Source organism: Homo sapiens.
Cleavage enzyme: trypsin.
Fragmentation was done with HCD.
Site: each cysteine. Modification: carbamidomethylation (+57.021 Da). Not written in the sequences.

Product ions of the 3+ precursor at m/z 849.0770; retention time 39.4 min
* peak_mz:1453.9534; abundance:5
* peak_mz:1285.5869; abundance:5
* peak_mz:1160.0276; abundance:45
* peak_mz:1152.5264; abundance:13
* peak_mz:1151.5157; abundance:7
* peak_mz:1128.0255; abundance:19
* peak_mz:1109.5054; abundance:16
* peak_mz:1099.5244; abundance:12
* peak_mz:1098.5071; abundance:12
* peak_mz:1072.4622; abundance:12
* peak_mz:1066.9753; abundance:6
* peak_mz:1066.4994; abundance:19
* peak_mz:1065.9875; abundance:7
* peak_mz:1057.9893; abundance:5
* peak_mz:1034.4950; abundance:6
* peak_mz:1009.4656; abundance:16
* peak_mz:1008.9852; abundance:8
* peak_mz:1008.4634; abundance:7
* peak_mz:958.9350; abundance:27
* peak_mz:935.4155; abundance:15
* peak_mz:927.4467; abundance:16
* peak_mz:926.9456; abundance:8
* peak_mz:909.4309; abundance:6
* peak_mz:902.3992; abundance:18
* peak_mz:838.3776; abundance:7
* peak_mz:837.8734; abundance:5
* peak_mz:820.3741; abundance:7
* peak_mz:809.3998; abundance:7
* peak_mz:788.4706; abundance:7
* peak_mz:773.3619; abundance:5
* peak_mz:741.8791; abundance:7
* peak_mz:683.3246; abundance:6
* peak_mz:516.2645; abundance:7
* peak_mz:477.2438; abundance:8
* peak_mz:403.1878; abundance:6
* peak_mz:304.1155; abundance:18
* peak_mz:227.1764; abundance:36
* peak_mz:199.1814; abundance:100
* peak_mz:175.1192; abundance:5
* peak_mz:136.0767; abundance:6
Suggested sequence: LITSDVLEEM(ox)LNVHDHYQNMK - very high
Molecular formula: C109H173N29O37S2 | Calculated mass: 2544.1989 Da | Explained intensity: 72% | Stretches of unproven order: M10-L11, N12-V13, Y17-K21
Annotation: 136.0767 (Imm-Y), 199.1814 (a2), 227.1764 (b2), 304.1155 (TSD internal), 683.3246 (y5), 773.3619 (y12²⁺), 820.3741 (y6), 837.8734 (y13²⁺), 838.3776 (y13²⁺+i), 902.3992 (y14²⁺), 926.9456 (y15-CH4SO²⁺), 927.4467 (y15-CH4SO²⁺+i), 935.4155 (y7), 958.9350 (y15²⁺), 1008.4634 (y16²⁺), 1065.9875 (y17²⁺), 1072.4622 (y8), 1109.5054 (y18²⁺), 1128.0255 (y19-CH4SO²⁺), 1151.5157 (y19-NH3²⁺), 1160.0276 (y19²⁺), 1285.5869 (y10)